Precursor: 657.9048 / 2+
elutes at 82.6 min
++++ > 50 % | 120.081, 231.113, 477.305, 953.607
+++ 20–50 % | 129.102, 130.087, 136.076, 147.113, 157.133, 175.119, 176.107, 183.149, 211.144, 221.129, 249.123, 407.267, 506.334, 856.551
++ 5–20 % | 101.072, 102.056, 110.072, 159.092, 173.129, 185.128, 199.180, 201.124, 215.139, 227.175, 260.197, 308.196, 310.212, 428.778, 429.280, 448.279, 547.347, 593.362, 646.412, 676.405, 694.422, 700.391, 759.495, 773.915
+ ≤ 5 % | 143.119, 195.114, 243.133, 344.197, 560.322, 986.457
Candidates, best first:
#1 FTIPPLVVSTLK [0.99]
Modifications: none; Formula: C64H107N13O16; Precursor mass error: -0.6 ppm; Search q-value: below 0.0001; Order not fixed by the main ion series: F1-T2, S9-T10
Peak assignments:
120.08,imm. F
129.10,y1-H2O
130.09,y1-NH3
147.11,y1
183.15,internal IP-CO
195.11,internal PP
211.14,internal IP
215.14,internal TI
221.13,a2
231.11,b2-H2O
249.12,b2
260.20,y2
308.20,internal IPP
310.21,internal PLV
344.20,b3-H2O
407.27,internal PPLV
428.78,y8++
448.28,y4
477.31,y9++
506.33,internal PPLVV
547.35,y5
593.36,internal PPLVVS
646.41,y6
759.50,y7
856.55,y8
953.61,y9

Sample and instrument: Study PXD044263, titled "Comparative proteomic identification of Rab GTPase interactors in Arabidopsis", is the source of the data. Material from Arabidopsis thaliana was analysed. Conditions of this sample: strain: Col-0; material: roots; treatment: naphthyl acetic acid; dose: 5 µM; time: 3 days after treatment (17 days growth); medium: 0.3x Murashige and Skoog, 1% sucrose, liquid; extract: anti-GFP co-immunoprecipitation of crosslinked microsomes. Proteins were digested with trypsin. Analysis was carried out on Q Exactive.